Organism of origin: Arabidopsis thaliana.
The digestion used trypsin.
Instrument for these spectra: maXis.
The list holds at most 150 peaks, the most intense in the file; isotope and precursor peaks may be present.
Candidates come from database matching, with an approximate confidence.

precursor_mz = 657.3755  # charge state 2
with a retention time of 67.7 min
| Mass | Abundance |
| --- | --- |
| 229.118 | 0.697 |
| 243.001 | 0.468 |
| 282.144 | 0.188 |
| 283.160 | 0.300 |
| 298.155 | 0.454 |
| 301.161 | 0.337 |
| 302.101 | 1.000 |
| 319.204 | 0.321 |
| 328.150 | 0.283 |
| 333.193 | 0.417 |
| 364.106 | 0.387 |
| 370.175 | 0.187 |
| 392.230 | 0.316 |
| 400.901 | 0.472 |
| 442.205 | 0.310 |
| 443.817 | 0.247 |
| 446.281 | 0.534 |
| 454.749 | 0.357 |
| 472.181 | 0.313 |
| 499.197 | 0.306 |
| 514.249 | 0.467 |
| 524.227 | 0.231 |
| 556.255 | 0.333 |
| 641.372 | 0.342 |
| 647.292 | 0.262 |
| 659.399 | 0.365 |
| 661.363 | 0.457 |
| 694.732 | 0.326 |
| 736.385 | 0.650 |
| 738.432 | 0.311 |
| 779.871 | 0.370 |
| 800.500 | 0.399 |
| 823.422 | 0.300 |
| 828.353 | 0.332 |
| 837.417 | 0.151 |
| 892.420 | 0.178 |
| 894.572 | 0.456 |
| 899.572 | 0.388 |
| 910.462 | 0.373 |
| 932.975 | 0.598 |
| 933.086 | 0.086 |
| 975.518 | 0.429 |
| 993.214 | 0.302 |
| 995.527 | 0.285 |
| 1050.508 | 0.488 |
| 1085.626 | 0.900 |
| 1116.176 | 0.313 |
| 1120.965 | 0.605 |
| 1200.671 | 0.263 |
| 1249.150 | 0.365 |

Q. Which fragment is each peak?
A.
- y2, 333.193
- y3, 446.281
- y6, 800.500
- y7, 899.572
- y9, 1085.626
- y10, 1200.671
- b2, 229.118
- b5, 514.249
- b3-H2O, 282.144

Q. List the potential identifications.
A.
* IDADVLQLLWK - 0.99

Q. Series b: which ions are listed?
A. b2 and b5.